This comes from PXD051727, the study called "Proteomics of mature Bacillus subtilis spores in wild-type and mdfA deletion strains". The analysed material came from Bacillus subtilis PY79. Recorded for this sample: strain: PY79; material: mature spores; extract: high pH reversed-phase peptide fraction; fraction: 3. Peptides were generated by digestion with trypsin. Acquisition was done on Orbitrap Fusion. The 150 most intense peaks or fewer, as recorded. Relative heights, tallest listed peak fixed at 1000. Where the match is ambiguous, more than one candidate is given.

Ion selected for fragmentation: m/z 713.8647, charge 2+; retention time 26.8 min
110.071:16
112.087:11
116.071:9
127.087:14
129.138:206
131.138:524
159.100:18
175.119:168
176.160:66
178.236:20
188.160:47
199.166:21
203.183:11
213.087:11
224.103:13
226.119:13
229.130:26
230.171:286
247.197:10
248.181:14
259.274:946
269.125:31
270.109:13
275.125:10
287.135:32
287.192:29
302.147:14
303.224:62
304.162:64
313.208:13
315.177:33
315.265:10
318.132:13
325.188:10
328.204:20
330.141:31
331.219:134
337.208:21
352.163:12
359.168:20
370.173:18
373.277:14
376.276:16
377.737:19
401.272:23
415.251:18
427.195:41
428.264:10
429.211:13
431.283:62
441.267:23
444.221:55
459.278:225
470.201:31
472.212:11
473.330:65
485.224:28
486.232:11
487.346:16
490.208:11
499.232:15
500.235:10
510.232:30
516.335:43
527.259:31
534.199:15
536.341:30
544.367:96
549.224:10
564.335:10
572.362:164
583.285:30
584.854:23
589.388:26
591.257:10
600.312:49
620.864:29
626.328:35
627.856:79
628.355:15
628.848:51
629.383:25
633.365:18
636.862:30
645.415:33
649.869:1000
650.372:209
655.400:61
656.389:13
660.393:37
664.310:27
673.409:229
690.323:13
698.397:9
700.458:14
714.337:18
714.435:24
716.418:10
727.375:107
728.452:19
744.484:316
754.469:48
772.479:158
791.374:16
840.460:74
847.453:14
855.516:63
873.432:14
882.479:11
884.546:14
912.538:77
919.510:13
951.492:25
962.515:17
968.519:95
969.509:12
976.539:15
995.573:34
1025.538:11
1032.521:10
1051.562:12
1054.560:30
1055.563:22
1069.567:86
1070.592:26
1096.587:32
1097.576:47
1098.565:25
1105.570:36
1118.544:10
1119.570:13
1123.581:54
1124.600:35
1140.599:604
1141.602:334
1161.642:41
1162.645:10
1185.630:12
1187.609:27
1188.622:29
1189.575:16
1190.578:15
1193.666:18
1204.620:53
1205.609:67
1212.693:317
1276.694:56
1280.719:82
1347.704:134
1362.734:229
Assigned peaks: 112.087 [imm(R-NH3)]; 129.138 [reporter]; 131.138 [reporter]; 175.119 [y1]; 230.171 [intact tag]; 287.135 [y2-NH3]; 303.224 [a1]; 304.162 [y2]; 331.219 [b1]; 431.283 [a2]; 441.267 [b2-H2O]; 444.221 [y4-CH4SO]; 459.278 [b2]; 490.208 [y4-H2O]; 544.367 [a3]; 572.362 [b3]; 591.257 [y5-CH4SO]; 645.415 [a4]; 655.400 [b4-H2O]; 656.389 [b4-NH3]; 673.409 [b4]; 690.323 [y6-CH4SO]; 744.484 [a5]; 754.469 [b5-H2O]; 772.479 [b5]; 791.374 [y7-CH4SO]; 855.516 [b6-CH4SO]; 912.538 [b7-CH4SO]; 919.510 [b6]; 976.539 [b7]; 1032.521 [y9-CH4SO]; 1105.570 [b8-H2O]; 1123.581 [b8]; 1188.622 [b9-CH4SO]
Sequences that fit:
#1 (+229.16)-TQITVM(+15.99)GM(+15.99)ER (confidence 0.99)
Modifications: a TMT 6/10/11-plex tag on the N-terminus, oxidation on M6 and oxidation on M8
Precursor error: -0.7 ppm
Share of listed intensity explained: 33%
Cleavages seen: 9 of 9
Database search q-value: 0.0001
Protein's organism: Bacillus subtilis